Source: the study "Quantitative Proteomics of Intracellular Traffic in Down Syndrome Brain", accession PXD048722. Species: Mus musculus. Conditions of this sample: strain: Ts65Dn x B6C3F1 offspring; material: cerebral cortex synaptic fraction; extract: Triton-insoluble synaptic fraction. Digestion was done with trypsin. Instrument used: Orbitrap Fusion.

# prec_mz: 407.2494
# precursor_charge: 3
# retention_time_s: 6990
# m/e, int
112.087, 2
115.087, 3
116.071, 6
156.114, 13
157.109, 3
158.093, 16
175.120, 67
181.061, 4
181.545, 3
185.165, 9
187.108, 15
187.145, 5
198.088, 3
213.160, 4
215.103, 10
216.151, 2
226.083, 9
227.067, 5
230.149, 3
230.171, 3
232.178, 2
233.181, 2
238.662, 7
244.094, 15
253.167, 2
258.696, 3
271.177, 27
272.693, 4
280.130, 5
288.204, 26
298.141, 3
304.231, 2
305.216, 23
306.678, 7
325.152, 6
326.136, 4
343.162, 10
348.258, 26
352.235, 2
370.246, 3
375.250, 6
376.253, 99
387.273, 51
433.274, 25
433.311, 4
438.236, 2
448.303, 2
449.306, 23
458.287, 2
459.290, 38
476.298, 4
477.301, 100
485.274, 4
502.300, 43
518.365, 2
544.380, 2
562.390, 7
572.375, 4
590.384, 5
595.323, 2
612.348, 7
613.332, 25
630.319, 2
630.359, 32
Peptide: (tmtpro)-ATIQDVLR
Match confidence: 80%
Alternatives: (tmtpro)-ATLQDVIR (20%)
Observed mass: 1218.726 Da
Explained peaks (top candidate): 112.087: imm R-NH3, 157.109: y1-H2O, 158.093: y1-NH3, 175.120: y1, 185.165: internal VL-CO, 187.108: internal DV-CO, 213.160: internal VL, 215.103: internal DV, 244.094: internal QD, 271.177: y2-NH3, 288.204: y2, 305.216: whole tag, 306.678: y5-H2O^2, 343.162: internal QDV, 348.258: a1, 370.246: y3-NH3, 376.253: b1, 387.273: y3, 449.306: a2, 459.290: b2-H2O, 477.301: b2, 485.274: y4-NH3, 502.300: y4, 562.390: a3, 572.375: b3-H2O, 590.384: b3, 612.348: y5-H2O, 613.332: y5-NH3, 630.359: y5